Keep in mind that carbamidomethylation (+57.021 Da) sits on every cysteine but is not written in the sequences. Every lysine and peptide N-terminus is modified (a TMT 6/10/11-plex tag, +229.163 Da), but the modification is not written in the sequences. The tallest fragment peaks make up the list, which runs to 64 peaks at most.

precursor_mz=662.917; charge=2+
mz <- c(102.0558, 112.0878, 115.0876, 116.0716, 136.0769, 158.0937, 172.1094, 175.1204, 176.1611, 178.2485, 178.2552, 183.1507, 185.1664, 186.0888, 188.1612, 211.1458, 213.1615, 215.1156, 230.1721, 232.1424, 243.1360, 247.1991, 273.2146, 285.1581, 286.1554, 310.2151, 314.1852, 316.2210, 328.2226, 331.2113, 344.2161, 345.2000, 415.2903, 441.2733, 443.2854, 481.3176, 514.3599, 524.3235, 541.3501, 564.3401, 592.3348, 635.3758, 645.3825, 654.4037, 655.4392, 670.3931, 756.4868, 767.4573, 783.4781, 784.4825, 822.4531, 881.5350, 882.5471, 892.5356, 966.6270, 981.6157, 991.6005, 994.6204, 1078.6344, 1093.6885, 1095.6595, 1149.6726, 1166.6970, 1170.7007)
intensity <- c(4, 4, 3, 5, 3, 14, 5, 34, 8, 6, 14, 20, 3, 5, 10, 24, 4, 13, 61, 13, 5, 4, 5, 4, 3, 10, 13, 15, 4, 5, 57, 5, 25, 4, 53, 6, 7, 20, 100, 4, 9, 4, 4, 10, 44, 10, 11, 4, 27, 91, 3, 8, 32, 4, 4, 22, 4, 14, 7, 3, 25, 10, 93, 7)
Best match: NVVLEPLVGR [almost certain]
Mods: only the fixed ones | Matched intensity: 75% | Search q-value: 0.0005 | Neutral mass: 1323.819 Da | Order not fixed by the main ion series: none
Fragment matches:
102.0558	immonium E
112.0878	immonium R-NH3
158.0937	y1-NH3
175.1204	y1
183.1507	int PL-CO
185.1664	int VL-CO
211.1458	int PL
213.1615	int VL
215.1156	y2-NH3
230.1721	whole tag
232.1424	y2
243.1360	int LE
310.2151	int PLV
314.1852	y3-NH3
316.2210	a1
331.2113	y3
344.2161	b1
415.2903	a2
441.2733	int VVLE
443.2854	b2
514.3599	a3
524.3235	y5-NH3
541.3501	y5
654.4037	prec-NH3^2
655.4392	b4
670.3931	y6
756.4868	a5
767.4573	b5-NH3
783.4781	y7
784.4825	b5
881.5350	b6
882.5471	y8
966.6270	a7
981.6157	y9
994.6204	b7
1093.6885	b8

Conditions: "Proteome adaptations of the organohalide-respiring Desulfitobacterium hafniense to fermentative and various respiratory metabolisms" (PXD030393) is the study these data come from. This sample is of Desulfitobacterium hafniense DCB-2 origin. Proteins were cut into peptides with trypsin. The instrument was Orbitrap Fusion Lumos, and the fragmentation method was HCD.